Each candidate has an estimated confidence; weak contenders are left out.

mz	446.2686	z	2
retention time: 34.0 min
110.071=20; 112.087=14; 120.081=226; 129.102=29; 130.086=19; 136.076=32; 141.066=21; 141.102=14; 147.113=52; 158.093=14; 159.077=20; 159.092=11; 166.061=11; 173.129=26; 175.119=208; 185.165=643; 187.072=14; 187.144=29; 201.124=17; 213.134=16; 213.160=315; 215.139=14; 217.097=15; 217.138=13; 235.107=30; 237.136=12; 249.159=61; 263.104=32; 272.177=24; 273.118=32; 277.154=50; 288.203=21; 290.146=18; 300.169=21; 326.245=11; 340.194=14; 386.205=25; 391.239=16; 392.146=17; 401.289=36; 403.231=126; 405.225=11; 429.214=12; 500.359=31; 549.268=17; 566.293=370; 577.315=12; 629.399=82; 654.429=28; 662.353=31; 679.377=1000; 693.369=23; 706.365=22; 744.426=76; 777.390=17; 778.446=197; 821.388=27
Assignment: IVIYIDR
Assignment confidence: 0.80
Other contenders: LVLYIDR [0.20]
Neutral mass: 890.523 Da
Peak labels (first sequence):
110.071=20 = none; 112.087=14 = imm R-NH3; 120.081=226 = none; 129.102=29 = none; 130.086=19 = none; 136.076=32 = imm Y; 141.066=21 = none; 141.102=14 = none; 147.113=52 = none; 158.093=14 = y1-NH3; 159.077=20 = none; 159.092=11 = none; 166.061=11 = none; 173.129=26 = none; 175.119=208 = y1; 185.165=643 = a2; 187.072=14 = none; 187.144=29 = none; 201.124=17 = none; 213.134=16 = none; 213.160=315 = b2; 215.139=14 = none; 217.097=15 = none; 217.138=13 = none; 235.107=30 = none; 237.136=12 = none; 249.159=61 = int IY-CO; 263.104=32 = none; 272.177=24 = none; 273.118=32 = y2-NH3; 277.154=50 = int IY; 288.203=21 = none; 290.146=18 = y2; 300.169=21 = none; 326.245=11 = b3; 340.194=14 = y5++; 386.205=25 = y3-NH3; 391.239=16 = none; 392.146=17 = none; 401.289=36 = none; 403.231=126 = y3; 405.225=11 = none; 429.214=12 = none; 500.359=31 = none; 549.268=17 = y4-NH3; 566.293=370 = y4; 577.315=12 = none; 629.399=82 = none; 654.429=28 = none; 662.353=31 = y5-NH3; 679.377=1000 = y5; 693.369=23 = none; 706.365=22 = none; 744.426=76 = none; 777.390=17 = none; 778.446=197 = y6; 821.388=27 = none

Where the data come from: The material is from Homo sapiens. Recorded for this sample: material: cell lysate affinity pull-down. Digestion was done with trypsin. Instrument: Q Exactive Plus, HCD.